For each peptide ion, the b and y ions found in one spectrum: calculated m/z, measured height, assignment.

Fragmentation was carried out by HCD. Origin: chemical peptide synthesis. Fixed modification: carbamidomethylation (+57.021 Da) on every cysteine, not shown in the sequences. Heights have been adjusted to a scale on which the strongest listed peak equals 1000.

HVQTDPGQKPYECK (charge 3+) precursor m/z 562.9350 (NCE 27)
1) (147.113,20) = y(1)
2) (237.135,100) = b(2)
3) (307.143,50) = y(2)
4) (365.193,20) = b(3)
5) (412.702,10) = y(6)^2
6) (505.242,10) = y(8)^2
7) (553.769,1000) = y(9)^2
8) (581.268,480) = b(5)
9) (696.302,110) = y(5)
10) (725.835,50) = y(12)^2
11) (735.342,20) = b(7)
12) (775.369,40) = y(13)^2
13) (824.397,20) = y(6)
14) (863.401,30) = b(8)

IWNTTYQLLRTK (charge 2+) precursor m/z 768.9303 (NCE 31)
1) (147.113,40) = y(1)
2) (248.160,110) = y(2)
3) (300.171,720) = b(2)
4) (404.262,270) = y(3)
5) (414.214,180) = b(3)
6) (511.803,30) = y(8)^2
7) (515.261,70) = b(4)
8) (517.346,220) = y(4)
9) (562.327,80) = y(9)^2
10) (616.309,30) = b(5)
11) (619.349,380) = y(10)^2
12) (630.430,230) = y(5)
13) (645.354,10) = b(10)^2
14) (695.878,30) = b(11)^2
15) (712.388,580) = y(11)^2
16) (758.488,320) = y(6)
17) (779.372,20) = b(6)
18) (907.431,20) = b(7)
19) (921.552,480) = y(7)
20) (1020.515,20) = b(8)
21) (1022.599,460) = y(8)
22) (1123.647,440) = y(9)
23) (1237.690,1000) = y(10)
24) (1289.700,50) = b(10)
25) (1390.748,10) = b(11)
26) (1423.769,60) = y(11)

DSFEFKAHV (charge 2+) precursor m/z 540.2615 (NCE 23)
1) (118.086,70) = y(1)
2) (203.066,270) = b(2)
3) (255.145,260) = y(2)
4) (326.182,190) = y(3)
5) (350.135,150) = b(3)
6) (365.698,70) = y(6)^2
7) (439.232,1000) = y(7)^2
8) (454.277,240) = y(4)
9) (479.177,250) = b(4)
10) (481.722,920) = b(8)^2
11) (482.748,690) = y(8)^2
12) (601.346,800) = y(5)
13) (626.246,60) = b(5)
14) (730.388,860) = y(6)
15) (825.378,180) = b(7)
16) (877.457,310) = y(7)
17) (962.437,130) = b(8)

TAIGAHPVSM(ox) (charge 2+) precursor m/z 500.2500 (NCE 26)
1) (166.053,100) = y(1)
2) (173.092,610) = b(2)
3) (253.085,180) = y(2)
4) (286.176,100) = b(3)
5) (343.198,20) = b(4)
6) (414.208,450) = y(8)^2
7) (449.206,230) = y(4)
8) (449.726,40) = y(9)^2
9) (551.294,50) = b(6)
10) (586.265,60) = y(5)
11) (657.302,80) = y(6)
12) (714.324,1000) = y(7)
13) (747.415,120) = b(8)
14) (827.408,830) = y(8)
15) (834.447,60) = b(9)
16) (898.445,60) = y(9)

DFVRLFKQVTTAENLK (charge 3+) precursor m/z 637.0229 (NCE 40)
1) (147.113,650) = y(1)
2) (259.640,40) = b(4)^2
3) (260.197,320) = y(2)
4) (263.103,410) = b(2)
5) (362.171,110) = b(3)
6) (374.240,520) = y(3)
7) (453.763,30) = b(7)^2
8) (503.282,310) = y(4)
9) (517.793,710) = b(8)^2
10) (518.272,730) = b(4)
11) (566.322,20) = y(10)^2
12) (567.327,160) = b(9)^2
13) (574.320,430) = y(5)
14) (631.356,470) = b(5)
15) (668.375,30) = b(11)^2
16) (675.367,430) = y(6)
17) (703.893,20) = b(12)^2
18) (776.415,850) = y(7)
19) (778.425,810) = b(6)
20) (823.983,20) = y(14)^2
21) (825.436,20) = b(14)^2
22) (875.483,310) = y(8)
23) (906.520,1000) = b(7)
24) (1003.542,40) = y(9)
25) (1034.578,110) = b(8)
26) (1133.647,30) = b(9)
27) (1234.694,20) = b(10)